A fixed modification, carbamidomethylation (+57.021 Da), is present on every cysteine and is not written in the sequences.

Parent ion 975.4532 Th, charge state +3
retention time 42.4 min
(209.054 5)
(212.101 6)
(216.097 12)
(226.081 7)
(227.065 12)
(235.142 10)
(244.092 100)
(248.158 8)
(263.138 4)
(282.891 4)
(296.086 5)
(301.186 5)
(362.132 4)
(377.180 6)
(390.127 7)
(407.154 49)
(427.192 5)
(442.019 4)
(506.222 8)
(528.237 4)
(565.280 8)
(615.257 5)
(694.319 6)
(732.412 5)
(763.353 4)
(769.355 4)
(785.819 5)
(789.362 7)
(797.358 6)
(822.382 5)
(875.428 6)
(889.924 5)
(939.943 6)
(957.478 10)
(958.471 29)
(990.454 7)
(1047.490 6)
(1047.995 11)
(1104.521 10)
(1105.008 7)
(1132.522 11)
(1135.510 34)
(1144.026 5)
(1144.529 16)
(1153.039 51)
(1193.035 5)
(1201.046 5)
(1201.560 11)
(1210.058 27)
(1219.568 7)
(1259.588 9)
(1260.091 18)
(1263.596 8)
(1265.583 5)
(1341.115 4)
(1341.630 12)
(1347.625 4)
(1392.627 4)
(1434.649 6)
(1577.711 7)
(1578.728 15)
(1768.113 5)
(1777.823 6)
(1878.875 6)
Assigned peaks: 248.158 -> y2, 565.280 -> y5, 694.319 -> y6, 822.382 -> y7, 1135.510 -> y10, 1263.596 -> y11, 1392.627 -> y12, 1577.711 -> y14, 789.362 -> y14 2+, 1777.823 -> y16, 1878.875 -> y17, 939.943 -> y17 2+, 1047.490 -> y19 2+, 1104.521 -> y20 2+, 1153.039 -> y21 2+, 1210.058 -> y22 2+, 1259.588 -> y23 2+, 1341.115 -> y24 2+, 244.092 -> b2, 407.154 -> b3, 506.222 -> b4, 1347.625 -> b12, 1144.026 -> y21-H2O 2+, 1144.529 -> y21-NH3 2+, 1201.046 -> y22-H2O 2+, 1201.560 -> y22-NH3 2+, 226.081 -> b2-H2O, 227.065 -> b2-NH3, 390.127 -> b3-NH3, 216.097 -> a2, 212.101 -> int(NP), 235.142 -> int(YV-CO), 263.138 -> int(YV), 377.180 -> int(YVN), 427.192 -> int(PNSQ), 528.237 -> int(PNSQT), 1047.995 -> y19 2+ isotope, 1260.091 -> y23 2+ isotope
Potential peptides:
#1 DQYVNPNSQTSLGQEKPSEQESTETK: confident
Molecular formula: C120H190N34O51
Theoretical neutral mass: 2923.3319 Da
Mass error: +2.0 ppm
Explained intensity: 73%
Bond coverage: 16 of 25
Protein: ARF guanine nucleotide exchange factor 1 (ARFGEF1, A0A671YJR3)
Residues: 593-618
Protein's organism: Sparus aurata
Neutral mass: 2923.338 Da
Order not shown by the fragments: D1-Q2, S8-Q9, S11-L12, G13-Q14, P17-E19, S22-E24, T25-K26

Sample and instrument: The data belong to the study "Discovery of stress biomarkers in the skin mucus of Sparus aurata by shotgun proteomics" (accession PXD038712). The specimen is from Sparus aurata. Sample details: material: skin mucus; treatment: hypoxia. The digest was prepared with trypsin. The data come from Q Exactive.